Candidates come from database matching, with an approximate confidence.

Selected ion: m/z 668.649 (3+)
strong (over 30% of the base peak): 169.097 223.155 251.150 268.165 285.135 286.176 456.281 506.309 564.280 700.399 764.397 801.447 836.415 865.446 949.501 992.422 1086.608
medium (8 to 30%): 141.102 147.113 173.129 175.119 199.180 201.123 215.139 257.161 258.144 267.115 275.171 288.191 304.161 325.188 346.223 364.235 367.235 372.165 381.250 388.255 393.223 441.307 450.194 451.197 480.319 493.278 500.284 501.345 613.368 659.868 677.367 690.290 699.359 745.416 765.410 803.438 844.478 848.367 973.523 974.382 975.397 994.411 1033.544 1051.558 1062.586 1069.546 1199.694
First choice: FHSFGGGTGSGFTSLLM[Oxidation]ER - 0.99
Modifications: oxidation on M17 | Molecular formula: C88H130N24O28S | Intensity explained: 29% | Backbone bonds with an ion: 11 of 18 | Precursor neutral mass: 2002.925 Da | Specificity: one end was not made by the enzyme | Order taken from the database: F1-H2, F4-G9, S10-G11
Marked peaks:
  764.397 y6
  564.280 y4
  865.446 y7
  801.447 y7-CH4SO
  285.135 b2
  700.399 y6-CH4SO
  992.422 b11
  451.197 y3
  677.367 y5
  500.284 y4-CH4SO
  175.119 y1
  613.368 y5-CH4SO
  372.165 b3
  848.367 b9
  304.161 y2

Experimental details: Origin (species): Homo sapiens. Recorded for this sample: material: healthy skin; clinical group: healthy volunteer. Peptides were produced with trypsin as the protease. Measured on Q Exactive (HCD).